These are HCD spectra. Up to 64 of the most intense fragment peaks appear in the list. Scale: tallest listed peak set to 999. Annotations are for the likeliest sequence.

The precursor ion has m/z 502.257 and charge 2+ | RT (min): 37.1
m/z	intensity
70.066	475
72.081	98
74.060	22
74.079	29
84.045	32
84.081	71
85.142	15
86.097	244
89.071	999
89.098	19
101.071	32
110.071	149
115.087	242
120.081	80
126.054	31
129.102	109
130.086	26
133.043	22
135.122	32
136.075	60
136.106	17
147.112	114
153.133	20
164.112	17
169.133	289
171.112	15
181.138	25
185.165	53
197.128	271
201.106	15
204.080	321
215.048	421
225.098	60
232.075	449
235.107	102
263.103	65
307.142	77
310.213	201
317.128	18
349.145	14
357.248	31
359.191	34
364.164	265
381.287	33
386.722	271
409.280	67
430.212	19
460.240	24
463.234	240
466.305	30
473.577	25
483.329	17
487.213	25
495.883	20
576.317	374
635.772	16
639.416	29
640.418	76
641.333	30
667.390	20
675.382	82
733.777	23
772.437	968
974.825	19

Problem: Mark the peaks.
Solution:
ion	m/z
y1 +K	147.112
y2 +C[+57.0215]	307.142
y3 +G	364.164
y4 +V	463.234
y5 +L	576.317
y6 +V	675.382
y7 +P	772.437
y7++	386.722
b2 +AC[+57.0215]	232.075
y1-H2O	129.102
y1-NH3	130.086
a2	204.080
internal PV-CO	169.133
internal PV	197.128
internal PVL	310.213
internal VGC[+57.0215]	317.128
internal PVLV	409.280
internal LVGC[+57.0215]	430.212
internal PVLVG	466.305
P immonium	70.066
V immonium	72.081
K-NH3 immonium	84.081
L/I immonium	86.097
C(cam) immonium	133.043

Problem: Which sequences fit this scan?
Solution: AC[+57.0215]PVLVGC[+57.0215]K
Conf.: 99%